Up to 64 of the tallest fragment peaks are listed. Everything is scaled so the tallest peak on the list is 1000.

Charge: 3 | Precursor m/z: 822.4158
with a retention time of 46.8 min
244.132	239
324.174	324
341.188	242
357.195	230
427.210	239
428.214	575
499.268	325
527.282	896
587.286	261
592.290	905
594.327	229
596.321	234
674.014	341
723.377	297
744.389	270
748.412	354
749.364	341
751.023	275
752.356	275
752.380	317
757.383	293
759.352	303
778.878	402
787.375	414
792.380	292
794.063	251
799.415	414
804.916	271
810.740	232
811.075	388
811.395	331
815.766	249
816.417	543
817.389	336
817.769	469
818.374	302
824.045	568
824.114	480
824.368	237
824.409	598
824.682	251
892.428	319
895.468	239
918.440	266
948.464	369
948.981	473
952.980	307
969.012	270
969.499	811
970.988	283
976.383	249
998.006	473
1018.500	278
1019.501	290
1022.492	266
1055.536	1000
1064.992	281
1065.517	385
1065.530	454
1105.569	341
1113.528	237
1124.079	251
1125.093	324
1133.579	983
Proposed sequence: AQGVDVINLSVGEPDFNTPDHIK
How sure: uncertain, 60%
Also possible: none
Observed mass: 2464.226 Da
Peak annotations: 592.29 (y10^2+), 816.42 (precursor-H2O^3+), 948.46 (y17^2+), 998.01 (y18^2+), 1055.54 (y19^2+), 1133.58 (y21^2+)

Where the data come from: The sample was taken from Phocaeicola dorei CL02T00C15. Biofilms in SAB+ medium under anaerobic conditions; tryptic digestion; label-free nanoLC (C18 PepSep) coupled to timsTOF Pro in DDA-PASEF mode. Conditions of this sample: strain: CL02T00C15; medium: SAB+ broth. enzyme=trypsin. Spectra were acquired on timsTOF Pro.